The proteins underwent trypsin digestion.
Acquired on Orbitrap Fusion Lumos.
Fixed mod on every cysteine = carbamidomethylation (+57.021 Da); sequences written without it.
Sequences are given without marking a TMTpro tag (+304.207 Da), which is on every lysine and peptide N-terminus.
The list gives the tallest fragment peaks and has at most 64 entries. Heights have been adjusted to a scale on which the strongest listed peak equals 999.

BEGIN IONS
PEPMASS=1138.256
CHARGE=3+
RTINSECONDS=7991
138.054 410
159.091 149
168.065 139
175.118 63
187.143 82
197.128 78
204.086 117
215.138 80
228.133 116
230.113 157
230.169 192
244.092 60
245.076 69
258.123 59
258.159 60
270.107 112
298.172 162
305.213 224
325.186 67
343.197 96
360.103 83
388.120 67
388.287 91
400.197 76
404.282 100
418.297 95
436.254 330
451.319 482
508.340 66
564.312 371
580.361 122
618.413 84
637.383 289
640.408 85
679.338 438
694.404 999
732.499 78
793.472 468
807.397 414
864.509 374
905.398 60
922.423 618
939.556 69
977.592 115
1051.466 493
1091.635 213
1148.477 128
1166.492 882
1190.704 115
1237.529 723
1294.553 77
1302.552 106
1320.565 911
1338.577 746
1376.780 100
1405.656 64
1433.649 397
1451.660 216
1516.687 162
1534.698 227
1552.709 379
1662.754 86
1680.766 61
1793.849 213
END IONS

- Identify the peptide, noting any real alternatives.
    MQDQDEDATLTQLATAWVNLAVGGEK - 99%

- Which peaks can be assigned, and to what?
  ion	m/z
y4	694.404
b9-H2O	1320.565
b7	1166.492
b9	1338.577
b8	1237.529
b5	922.423
b6	1051.466
y1	451.319
y5	793.472
b3	679.338
b4	807.397
b10-H2O	1433.649
b11	1552.709
y6	864.509
b2	564.312
b1	436.254
y3	637.383
b11-H2O	1534.698
intact tag	305.213
b10	1451.660
y8	1091.635
b13	1793.849
internal TQ	230.113
Imm-W	159.091
b7-H2O	1148.477
y2	580.361
internal NL	228.133
y9	1190.704
y7	977.592
y10	1376.780
internal LTQ	343.197
b12-H2O	1662.754
internal DED	360.103
internal TL-CO	187.143
internal TL	215.138
internal TL-H2O	197.128
internal WVN	400.197
internal DE	245.076
internal LTQ-H2O	325.186
b12	1680.766
b5-NH3	905.398
internal QD	244.092
internal AW	258.123